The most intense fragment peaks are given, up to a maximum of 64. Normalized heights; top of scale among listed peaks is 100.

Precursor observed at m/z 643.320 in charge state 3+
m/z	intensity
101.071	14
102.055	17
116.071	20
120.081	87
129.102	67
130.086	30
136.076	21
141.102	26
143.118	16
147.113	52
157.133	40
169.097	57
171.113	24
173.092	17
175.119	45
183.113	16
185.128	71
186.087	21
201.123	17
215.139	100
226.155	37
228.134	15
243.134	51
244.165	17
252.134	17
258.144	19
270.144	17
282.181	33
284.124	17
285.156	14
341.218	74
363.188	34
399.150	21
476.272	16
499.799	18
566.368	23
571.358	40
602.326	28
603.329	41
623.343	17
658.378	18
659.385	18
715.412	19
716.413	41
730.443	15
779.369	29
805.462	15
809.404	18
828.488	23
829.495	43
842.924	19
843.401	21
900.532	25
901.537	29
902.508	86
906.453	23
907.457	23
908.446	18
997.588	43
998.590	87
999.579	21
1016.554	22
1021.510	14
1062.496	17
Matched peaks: 147.11 y1+ +K | 363.19 y3+ +SE | 476.27 y4+ +L | 623.34 y5+ +F | 809.40 y7+ +GE | 906.45 y8+ +P | 842.92 y14++ | 243.13 b2+ +LE | 1021.51 b8+ | 129.10 y1-H2O+ | 130.09 y1-NH3+ | 258.14 y2-H2O+ | 173.09 y3-H2O++ | 215.14 a2+ | 284.12 internal PGE | 102.06 imm(E) | 120.08 imm(F) | 136.08 imm(Y) | 907.46 y8+ isotope
Likeliest peptide: LEFTRPYNPGEFLSEK at M+1
Confidence in the match: probable, 85%
Other candidates: LEFTRPYN(+0.98)PGEFLSEK - outside chance, 5%
Elemental formula: C89H131N21O27
Matched intensity: 32%
Bonds covered: 7 of 15
From protein: Small ribosomal subunit protein mS35 (rsm24, Q1K5Z0)
Species: Neurospora crassa
Precursor neutral mass: 1926.938 Da (M+1 peak)
Order not shown by the fragments: L1-E2, F3-N8, G10-E11, S14-E15

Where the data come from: The sample was obtained from Neurospora crassa. Recorded for this sample: strain: FGSC 2489; genotype: wild type; medium: Vogel's salts, pre-grown on 2% sucrose; treatment: glucomannodextrins; dose: 2 mM; time: 2 minute. Proteins were subjected to digestion with trypsin. Instrument for these spectra: Q Exactive.